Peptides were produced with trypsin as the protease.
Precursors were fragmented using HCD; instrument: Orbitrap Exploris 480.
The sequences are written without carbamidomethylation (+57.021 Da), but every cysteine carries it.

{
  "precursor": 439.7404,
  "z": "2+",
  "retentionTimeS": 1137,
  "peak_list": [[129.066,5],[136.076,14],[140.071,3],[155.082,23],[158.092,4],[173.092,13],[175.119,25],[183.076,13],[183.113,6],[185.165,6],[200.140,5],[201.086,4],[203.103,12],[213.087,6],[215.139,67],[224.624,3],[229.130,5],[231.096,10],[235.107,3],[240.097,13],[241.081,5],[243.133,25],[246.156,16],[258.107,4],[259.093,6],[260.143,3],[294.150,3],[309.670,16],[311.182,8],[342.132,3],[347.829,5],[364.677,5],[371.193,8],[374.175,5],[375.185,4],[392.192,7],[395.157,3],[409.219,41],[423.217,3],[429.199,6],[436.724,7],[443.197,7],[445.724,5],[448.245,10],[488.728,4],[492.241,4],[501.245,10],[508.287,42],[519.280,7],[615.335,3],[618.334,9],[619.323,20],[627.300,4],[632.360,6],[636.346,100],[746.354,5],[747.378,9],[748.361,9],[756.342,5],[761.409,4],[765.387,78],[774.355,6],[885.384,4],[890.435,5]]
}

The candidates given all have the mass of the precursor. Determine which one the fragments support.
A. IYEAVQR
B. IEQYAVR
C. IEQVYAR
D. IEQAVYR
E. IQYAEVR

Option: C; peptide: IEQVYAR.

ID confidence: 0.99
Marked peaks:
* 636.346 = y5
* 765.387 = y6
* 215.139 = a2
* 508.287 = y4
* 409.219 = y3
* 175.119 = y1
* 243.133 = b2
* 619.323 = y5-17
* 246.156 = y2
* 136.076 = Imm-Y
* 240.097 = EQ-18 internal
* 747.378 = y6-18
* 748.361 = y6-17
* 371.193 = b3
* 392.192 = y3-17
* 229.130 = y2-17
* 158.092 = y1-17
* 258.107 = EQ internal
* 235.107 = YA internal